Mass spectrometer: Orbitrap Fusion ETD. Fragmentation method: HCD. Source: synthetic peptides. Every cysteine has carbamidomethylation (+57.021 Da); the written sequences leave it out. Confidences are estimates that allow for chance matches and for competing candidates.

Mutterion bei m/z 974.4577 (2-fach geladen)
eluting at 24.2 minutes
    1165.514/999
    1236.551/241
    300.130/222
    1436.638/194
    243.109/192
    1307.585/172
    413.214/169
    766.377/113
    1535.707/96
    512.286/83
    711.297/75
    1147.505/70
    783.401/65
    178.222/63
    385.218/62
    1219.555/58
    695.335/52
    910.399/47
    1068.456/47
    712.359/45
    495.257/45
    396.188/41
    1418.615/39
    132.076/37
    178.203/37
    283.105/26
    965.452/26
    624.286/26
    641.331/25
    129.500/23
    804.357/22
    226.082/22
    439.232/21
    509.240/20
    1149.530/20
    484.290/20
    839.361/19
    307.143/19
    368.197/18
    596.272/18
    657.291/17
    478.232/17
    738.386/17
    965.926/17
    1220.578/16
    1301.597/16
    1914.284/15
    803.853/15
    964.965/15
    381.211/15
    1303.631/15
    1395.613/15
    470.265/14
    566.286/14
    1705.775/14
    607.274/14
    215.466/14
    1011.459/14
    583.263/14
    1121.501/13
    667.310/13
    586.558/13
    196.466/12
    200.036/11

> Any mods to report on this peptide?
Nope.

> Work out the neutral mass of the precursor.
M = (m/z − 1.00728) × 2 = 1946.901 Da.

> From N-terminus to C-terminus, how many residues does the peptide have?
The peptide is 19 residues long.

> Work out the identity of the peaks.
1165.514 = y11, 1236.551 = y12, 300.130 = b3, 1436.638 = y14, 243.109 = b2, 1307.585 = y13, 413.214 = b4, 766.377 = b8-NH3, 1535.707 = y15, 512.286 = b5, 711.297 = y6, 1147.505 = y11-H2O, 783.401 = b8, 385.218 = a4, 1219.555 = y12-NH3, 695.335 = b7-NH3, 910.399 = y8, 1068.456 = y10, 712.359 = b7, 495.257 = b5-NH3, 396.188 = b4-NH3, 1418.615 = y14-H2O, 283.105 = b3-NH3, 965.452 = parent-H2O++, 641.331 = b6, 226.082 = b2-NH3, 509.240 = y4, 484.290 = a5, 839.361 = y7, 307.143 = y2, 965.926 = parent-NH3++, 1220.578 = b13-NH3, 1705.775 = y17, 1011.459 = y9, 583.263 = y11++

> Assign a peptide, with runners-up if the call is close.
- NQGLVEAAPGTAQSDTTCK - confident, 99%

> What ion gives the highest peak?
That peak, m/z 1165.514, is y11: the last 11 residues (PGTAQSDTTCK), charge 1+.

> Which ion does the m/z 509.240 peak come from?
What appears at m/z 509.240 is y4, namely the last 4 residues (TTCK), charge 1+.

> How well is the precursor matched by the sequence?
Against the calculated m/z of 974.4575, the error is +0.2 ppm.